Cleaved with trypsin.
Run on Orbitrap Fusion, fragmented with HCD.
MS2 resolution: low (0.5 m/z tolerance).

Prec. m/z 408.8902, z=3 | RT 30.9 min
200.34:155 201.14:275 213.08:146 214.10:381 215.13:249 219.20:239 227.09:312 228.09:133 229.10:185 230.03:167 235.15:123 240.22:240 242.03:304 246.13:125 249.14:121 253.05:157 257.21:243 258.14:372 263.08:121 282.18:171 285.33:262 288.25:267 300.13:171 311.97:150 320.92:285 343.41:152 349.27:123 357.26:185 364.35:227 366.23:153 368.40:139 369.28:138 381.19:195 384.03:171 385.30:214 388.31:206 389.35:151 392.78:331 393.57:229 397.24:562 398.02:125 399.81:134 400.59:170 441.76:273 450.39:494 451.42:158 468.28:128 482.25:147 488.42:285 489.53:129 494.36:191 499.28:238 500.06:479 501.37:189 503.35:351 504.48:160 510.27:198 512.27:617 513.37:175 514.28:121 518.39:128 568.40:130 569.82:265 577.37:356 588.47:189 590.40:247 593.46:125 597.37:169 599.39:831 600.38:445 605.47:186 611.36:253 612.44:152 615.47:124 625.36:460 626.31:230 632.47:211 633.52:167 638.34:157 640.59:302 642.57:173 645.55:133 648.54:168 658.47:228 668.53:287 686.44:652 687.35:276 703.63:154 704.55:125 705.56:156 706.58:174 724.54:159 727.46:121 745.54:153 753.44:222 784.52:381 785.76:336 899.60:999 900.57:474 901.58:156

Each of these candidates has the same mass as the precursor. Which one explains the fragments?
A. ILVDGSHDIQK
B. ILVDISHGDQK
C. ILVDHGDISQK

Option A: ILVDGSHDIQK.

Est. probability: 0.99
Peak assignments: b2 at 227.09 | y5++ at 320.92 | y6++ at 364.35 | y3 at 388.31 | y7++ at 392.78 | y8++ at 450.39 | y9++ at 500.06 | y4 at 503.35 | y4 13C at 504.48 | y5 at 640.59 | y6 at 727.46 | y7 at 784.52 | y8 at 899.60 | y8 13C at 900.57